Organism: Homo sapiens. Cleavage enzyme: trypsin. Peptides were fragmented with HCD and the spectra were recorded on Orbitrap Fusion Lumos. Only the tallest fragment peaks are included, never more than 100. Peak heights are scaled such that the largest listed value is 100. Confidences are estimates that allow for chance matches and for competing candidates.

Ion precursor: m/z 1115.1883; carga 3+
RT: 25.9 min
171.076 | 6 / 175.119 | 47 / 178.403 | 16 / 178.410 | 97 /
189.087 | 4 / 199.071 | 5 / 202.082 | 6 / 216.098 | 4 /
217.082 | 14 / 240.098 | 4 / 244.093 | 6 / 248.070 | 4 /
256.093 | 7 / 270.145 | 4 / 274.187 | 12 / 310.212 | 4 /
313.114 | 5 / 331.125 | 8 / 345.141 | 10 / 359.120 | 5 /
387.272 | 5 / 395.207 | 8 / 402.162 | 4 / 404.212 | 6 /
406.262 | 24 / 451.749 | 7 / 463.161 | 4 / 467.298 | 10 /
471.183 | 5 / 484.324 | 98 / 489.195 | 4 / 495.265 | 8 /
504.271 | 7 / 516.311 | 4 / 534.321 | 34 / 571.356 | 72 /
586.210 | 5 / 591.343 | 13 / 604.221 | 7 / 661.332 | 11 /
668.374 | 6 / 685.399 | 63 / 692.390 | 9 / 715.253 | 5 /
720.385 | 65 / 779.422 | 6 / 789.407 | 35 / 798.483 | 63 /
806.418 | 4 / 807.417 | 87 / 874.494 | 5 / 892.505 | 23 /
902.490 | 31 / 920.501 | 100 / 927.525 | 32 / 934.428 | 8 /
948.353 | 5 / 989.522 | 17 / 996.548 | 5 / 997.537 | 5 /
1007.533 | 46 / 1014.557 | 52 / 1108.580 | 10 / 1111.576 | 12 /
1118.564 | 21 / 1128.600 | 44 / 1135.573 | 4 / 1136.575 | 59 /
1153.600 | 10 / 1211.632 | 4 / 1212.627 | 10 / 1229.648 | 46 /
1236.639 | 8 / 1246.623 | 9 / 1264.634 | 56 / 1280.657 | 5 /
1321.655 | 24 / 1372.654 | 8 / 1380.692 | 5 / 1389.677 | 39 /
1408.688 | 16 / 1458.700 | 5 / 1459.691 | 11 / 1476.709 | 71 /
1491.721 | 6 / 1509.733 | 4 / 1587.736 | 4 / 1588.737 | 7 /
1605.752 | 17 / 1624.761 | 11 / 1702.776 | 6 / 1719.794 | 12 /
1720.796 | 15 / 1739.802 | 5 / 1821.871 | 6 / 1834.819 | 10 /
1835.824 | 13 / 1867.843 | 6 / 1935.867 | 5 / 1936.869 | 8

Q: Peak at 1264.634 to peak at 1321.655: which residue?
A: The spacing comes out at 57.021. That corresponds to glycine (G), residue mass 57.021.

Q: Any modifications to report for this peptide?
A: Yes, as follows: a TMTpro tag on the N-terminus and carbamidomethylation on C17.

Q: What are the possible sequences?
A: [TMTpro]-TQGESISEQGSTDNESC[Carbamidomethyl]TNSELNSPLVR (prob. 0.99)

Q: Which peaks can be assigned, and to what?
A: 171.076 ST-H2O internal, 175.119 y1, 189.087 ST internal, 199.071 ES-H2O internal, 202.082 NS internal, 216.098 TN internal, 217.082 ES internal, 244.093 NE internal, 248.070 SC[Carbamidomethyl] internal, 274.187 y2, 310.212 PLV internal, 313.114 TDN-H2O internal, 331.125 TDN internal, 345.141 SEQ internal, 359.120 DNE internal, 387.272 y3, 402.162 QGES internal, 406.262 b1, 463.161 SC[Carbamidomethyl]TN internal, 467.298 y4-NH3, 484.324 y4, 516.311 b2-H2O, 534.321 b2, 571.356 y5, 591.343 b3, 668.374 y6-NH3, 685.399 y6, 692.390 a4, 720.385 b4, 779.422 a5, 789.407 b5-H2O, 798.483 y7, 807.417 b5, 892.505 a6, 902.490 b6-H2O, 920.501 b6, 927.525 y8, 989.522 b7-H2O, 996.548 y9-H2O, 997.537 y9-NH3, 1007.533 b7, 1014.557 y9, 1108.580 a8, 1111.576 y10-NH3, 1118.564 b8-H2O, 1128.600 y10, 1136.575 b8, 1211.632 y11-H2O, 1212.627 y11-NH3, 1229.648 y11, 1236.639 a9, 1246.623 b9-H2O, 1264.634 b9, 1321.655 b10, 1372.654 y12-NH3, 1380.692 a11, 1389.677 y12, 1408.688 b11, 1458.700 y13-H2O, 1459.691 y13-NH3, 1476.709 y13, 1491.721 b12-H2O, 1509.733 b12, 1587.736 y14-H2O, 1588.737 y14-NH3, 1605.752 y14, 1624.761 b13, 1702.776 y15-NH3, 1719.794 y15, 1720.796 b14-H2O, 1834.819 y16, 1835.824 y16 isotope, 1867.843 b15, 1935.867 y17, 1936.869 b16-H2O

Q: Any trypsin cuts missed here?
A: None were missed.